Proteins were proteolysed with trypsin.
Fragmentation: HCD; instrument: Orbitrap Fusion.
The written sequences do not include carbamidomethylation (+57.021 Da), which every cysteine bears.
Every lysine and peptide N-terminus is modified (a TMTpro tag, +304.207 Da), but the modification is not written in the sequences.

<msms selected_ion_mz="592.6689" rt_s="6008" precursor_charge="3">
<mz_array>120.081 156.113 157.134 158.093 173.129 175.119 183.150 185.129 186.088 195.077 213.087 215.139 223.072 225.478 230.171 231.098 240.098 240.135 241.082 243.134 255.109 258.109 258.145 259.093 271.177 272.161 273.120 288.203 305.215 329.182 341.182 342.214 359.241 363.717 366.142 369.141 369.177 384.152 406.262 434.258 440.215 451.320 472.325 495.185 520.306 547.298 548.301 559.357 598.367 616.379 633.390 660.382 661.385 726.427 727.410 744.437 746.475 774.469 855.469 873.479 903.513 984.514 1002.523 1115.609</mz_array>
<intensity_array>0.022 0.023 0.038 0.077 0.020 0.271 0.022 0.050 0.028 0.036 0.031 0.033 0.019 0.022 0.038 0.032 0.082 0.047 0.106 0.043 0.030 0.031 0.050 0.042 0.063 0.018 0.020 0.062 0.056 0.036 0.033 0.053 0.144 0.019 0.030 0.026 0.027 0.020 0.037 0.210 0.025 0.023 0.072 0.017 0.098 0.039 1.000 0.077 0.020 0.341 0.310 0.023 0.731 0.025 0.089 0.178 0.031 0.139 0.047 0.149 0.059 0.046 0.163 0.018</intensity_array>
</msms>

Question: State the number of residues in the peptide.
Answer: It contains 13 residues.

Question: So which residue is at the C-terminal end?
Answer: R, arginine.

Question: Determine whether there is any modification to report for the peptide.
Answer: None to report.

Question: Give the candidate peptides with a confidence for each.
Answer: ENLLEEQGSIALR
ID confidence: almost certain, 99%
Other possibilities: none

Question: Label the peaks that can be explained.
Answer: 548.301 b2, 661.385 b3, 616.379 y6, 633.390 a3, 175.119 y1, 434.258 b1, 744.437 y7, 1002.523 y9, 873.479 y8, 359.241 y3, 774.469 b4, 241.082 internal EE-H2O, 520.306 a2, 727.410 y7-NH3, 240.098 internal EQ-H2O, 158.093 y1-NH3, 559.357 y5, 472.325 y4, 271.177 y2-NH3, 288.203 y2, 903.513 b5, 305.215 whole tag, 342.214 y3-NH3, 258.145 internal GSI, 185.129 internal IA, 855.469 y8-H2O, 240.135 internal GSI-H2O, 984.514 y9-H2O, 243.134 internal LE, 259.093 internal EE, 157.134 internal IA-CO, 406.262 a1, 329.182 internal GSIA, 215.139 internal LE-CO, 231.098 internal EE-CO, 746.475 a4, 258.109 internal EQ, 255.109 internal QGS-H2O, 186.088 internal QG, 726.427 y7-H2O, 273.120 internal QGS, 598.367 y6-H2O, 363.717 y7-H2O^2, 272.161 internal SIA, 1115.609 y10